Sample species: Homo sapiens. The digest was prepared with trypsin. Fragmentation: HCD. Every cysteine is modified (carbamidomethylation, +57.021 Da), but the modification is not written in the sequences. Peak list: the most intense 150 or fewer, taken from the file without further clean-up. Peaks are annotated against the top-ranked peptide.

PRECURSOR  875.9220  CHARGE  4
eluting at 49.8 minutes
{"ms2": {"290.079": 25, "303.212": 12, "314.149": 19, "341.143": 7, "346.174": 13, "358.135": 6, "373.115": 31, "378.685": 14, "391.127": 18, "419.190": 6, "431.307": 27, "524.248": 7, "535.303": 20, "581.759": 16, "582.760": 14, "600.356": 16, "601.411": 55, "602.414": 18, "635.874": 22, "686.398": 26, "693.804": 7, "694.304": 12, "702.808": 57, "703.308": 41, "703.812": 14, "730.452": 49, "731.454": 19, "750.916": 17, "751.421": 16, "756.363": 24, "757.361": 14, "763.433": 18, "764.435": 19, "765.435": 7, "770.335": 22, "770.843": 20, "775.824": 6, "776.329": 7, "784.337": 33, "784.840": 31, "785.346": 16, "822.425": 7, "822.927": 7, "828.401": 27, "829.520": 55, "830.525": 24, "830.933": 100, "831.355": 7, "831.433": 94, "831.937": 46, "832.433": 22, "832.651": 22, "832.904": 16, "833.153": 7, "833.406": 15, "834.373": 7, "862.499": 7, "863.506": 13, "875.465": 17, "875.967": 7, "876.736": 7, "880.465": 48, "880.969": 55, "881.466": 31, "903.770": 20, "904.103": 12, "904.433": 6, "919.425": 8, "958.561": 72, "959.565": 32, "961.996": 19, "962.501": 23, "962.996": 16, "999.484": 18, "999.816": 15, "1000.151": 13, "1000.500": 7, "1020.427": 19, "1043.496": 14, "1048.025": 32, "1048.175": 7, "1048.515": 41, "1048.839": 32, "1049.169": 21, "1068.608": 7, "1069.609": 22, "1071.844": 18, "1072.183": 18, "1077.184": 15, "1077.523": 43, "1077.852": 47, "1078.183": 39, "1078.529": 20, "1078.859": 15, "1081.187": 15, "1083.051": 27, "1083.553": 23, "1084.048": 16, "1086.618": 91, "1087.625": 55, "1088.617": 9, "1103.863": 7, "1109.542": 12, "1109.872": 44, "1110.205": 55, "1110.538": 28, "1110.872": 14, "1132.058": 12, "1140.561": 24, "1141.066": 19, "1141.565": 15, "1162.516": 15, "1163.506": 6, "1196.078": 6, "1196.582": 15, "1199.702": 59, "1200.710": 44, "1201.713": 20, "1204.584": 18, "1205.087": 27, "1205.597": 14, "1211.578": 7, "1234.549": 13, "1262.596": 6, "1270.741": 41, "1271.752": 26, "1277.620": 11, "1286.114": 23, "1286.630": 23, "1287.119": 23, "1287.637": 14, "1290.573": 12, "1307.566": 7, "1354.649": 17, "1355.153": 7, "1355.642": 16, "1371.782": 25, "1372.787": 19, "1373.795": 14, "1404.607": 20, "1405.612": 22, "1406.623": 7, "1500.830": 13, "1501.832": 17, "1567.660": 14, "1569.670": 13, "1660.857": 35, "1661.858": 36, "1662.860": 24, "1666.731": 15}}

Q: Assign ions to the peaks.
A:
m/z 303.212: y2 +KR
m/z 431.307: y3 +K
m/z 601.411: y5 +GL
m/z 730.452: y6 +E
m/z 829.520: y7 +V
m/z 958.561: y8 +E
m/z 1086.618: y9 +Q
m/z 1199.702: y10 +L
m/z 600.356: y10^2+
m/z 1270.741: y11 +A
m/z 635.874: y11^2+
m/z 1371.782: y12 +T
m/z 686.398: y12^2+
m/z 1500.830: y13 +E
m/z 750.916: y13^2+
m/z 1660.857: y14 +C
m/z 830.933: y14^2+
m/z 880.465: y15^2+ +V
m/z 961.996: y16^2+ +Y
m/z 1083.051: y19^2+ +AGN
m/z 1140.561: y20^2+ +D
m/z 1204.584: y21^2+ +Q
m/z 1286.114: y22^2+ +Y
m/z 1354.649: y23^2+ +H
m/z 1048.175: y27^3+
m/z 1077.184: y28^3+ +S
m/z 1109.542: y29^3+ +P
m/z 1068.608: y9-H2O
m/z 535.303: y9-NH3^2+
m/z 822.425: y14-NH3^2+
m/z 1132.058: y20-NH3^2+
m/z 1196.078: y21-NH3^2+
m/z 341.143: b4-H2O
m/z 290.079: int(CE)
m/z 358.135: int(DAGN)
m/z 373.115: int(CET-H2O)
m/z 391.127: int(CET)
m/z 419.190: int(SPSF)
m/z 602.414: y5 M+1
m/z 731.454: y6 M+1
m/z 751.421: y13^2+ M+1
m/z 822.927: y14-NH3^2+ M+1
m/z 830.525: y7 M+1
m/z 831.433: y14^2+ M+1
m/z 831.937: y14^2+ M+2
m/z 832.433: y14^2+ M+3
m/z 880.969: y15^2+ M+1
m/z 881.466: y15^2+ M+2
m/z 959.565: y8 M+1
m/z 962.501: y16^2+ M+1
m/z 962.996: y16^2+ M+2
m/z 1077.523: y28^3+ M+1
m/z 1077.852: y28^3+ M+2
m/z 1078.183: y28^3+ M+3
m/z 1083.553: y19^2+ M+1
m/z 1084.048: y19^2+ M+2
m/z 1087.625: y9 M+1
m/z 1109.872: y29^3+ M+1
m/z 1110.205: y29^3+ M+2
m/z 1110.538: y29^3+ M+3
m/z 1141.066: y20^2+ M+1
m/z 1141.565: y20^2+ M+2
m/z 1196.582: y21-NH3^2+ M+1
m/z 1200.710: y10 M+1
m/z 1201.713: y10 M+2
m/z 1205.087: y21^2+ M+1
m/z 1205.597: y21^2+ M+2
m/z 1271.752: y11 M+1
m/z 1355.153: y23^2+ M+1
m/z 1372.787: y12 M+1
m/z 1373.795: y12 M+2
m/z 1501.832: y13 M+1
m/z 1661.858: y14 M+1
m/z 1662.860: y14 M+2

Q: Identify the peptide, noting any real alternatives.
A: SSPSFSSLHYQDAGNYVCETALQEVEGLKKR - very high, 99%